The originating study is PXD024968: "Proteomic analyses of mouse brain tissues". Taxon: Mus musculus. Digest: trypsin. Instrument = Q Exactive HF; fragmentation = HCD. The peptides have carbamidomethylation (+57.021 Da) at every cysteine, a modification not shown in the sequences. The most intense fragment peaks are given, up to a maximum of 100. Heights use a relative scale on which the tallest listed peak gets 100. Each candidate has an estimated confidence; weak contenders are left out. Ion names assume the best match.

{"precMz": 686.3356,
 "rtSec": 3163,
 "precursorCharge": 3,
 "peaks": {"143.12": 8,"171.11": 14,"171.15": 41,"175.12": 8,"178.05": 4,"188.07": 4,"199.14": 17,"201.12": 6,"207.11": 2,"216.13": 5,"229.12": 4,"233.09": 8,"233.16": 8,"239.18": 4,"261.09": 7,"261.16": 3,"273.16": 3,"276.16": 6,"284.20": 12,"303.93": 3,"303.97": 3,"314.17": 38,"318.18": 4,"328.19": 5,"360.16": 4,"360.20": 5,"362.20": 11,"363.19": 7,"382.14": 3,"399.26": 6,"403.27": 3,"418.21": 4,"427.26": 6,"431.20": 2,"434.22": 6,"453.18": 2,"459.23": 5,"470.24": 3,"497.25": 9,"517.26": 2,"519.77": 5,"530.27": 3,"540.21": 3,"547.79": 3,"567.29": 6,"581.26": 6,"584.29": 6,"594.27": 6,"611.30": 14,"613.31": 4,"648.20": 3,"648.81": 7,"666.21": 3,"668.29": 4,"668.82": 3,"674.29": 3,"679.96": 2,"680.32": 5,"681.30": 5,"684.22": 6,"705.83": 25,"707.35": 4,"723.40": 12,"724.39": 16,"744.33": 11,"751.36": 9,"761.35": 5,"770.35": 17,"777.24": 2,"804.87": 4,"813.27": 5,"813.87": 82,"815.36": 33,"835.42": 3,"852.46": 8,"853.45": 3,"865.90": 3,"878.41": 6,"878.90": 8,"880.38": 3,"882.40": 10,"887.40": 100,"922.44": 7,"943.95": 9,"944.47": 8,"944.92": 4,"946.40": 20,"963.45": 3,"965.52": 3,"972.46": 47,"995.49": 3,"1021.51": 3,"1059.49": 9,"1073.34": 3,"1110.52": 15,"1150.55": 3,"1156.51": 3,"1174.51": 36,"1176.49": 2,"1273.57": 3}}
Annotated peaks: 175.12 = y1 +R; 567.29 = y5; 362.20 = y6++ +R; 470.24 = y8++ +TD; 519.77 = y9++ +V; 584.29 = y10++ +E; 648.81 = y11++ +E; 705.83 = y12++ +N; 770.35 = y13++ +E; 813.87 = y14++ +S; 887.40 = y15++ +F; 943.95 = y16++ +I; 972.46 = y17++ +G; 171.11 = b2 +IG; 284.20 = b3 +I; 922.44 = y8-NH3; 1021.51 = y9-NH3; 1150.55 = y10-NH3; 761.35 = y13-H2O++; 804.87 = y14-H2O++; 878.41 = y15-H2O++; 963.45 = y17-H2O++; 143.12 = a2; 201.12 = internal VT; 229.12 = internal EV; 233.16 = internal IF-CO; 261.16 = internal IF; 318.18 = internal GIF; 878.90 = y15-H2O++ isotope
Peptide call: IGIFSENEEVTDRAYTGR
Match confidence: very high, 99%
Modifications: none
Chemical formula: C88H137N25O32
Monoisotopic mass: 2055.9861 Da
Intensity explained: 45%
Bond coverage: 13 of 17
Protein: Sarcoplasmic/endoplasmic reticulum calcium ATPase 1 (Atp2a1, Q8R429)
Taxon: Mus musculus
Observed mass: 2055.985 Da
Order taken from the database: T11-D12, A14-G17
Looks chimeric with: VVDLMAYM(ox)ASKE/2 at m/z 686.83, with 199.14 = b2; 276.16 = y2; 314.17 = b3; 363.19 = y3; 427.26 = b4; 434.22 = y4; 581.26 = y5; 744.33 = y6; 815.36 = y7; 946.40 = y8; 1059.49 = y9; 1174.51 = y10; 1273.57 = y11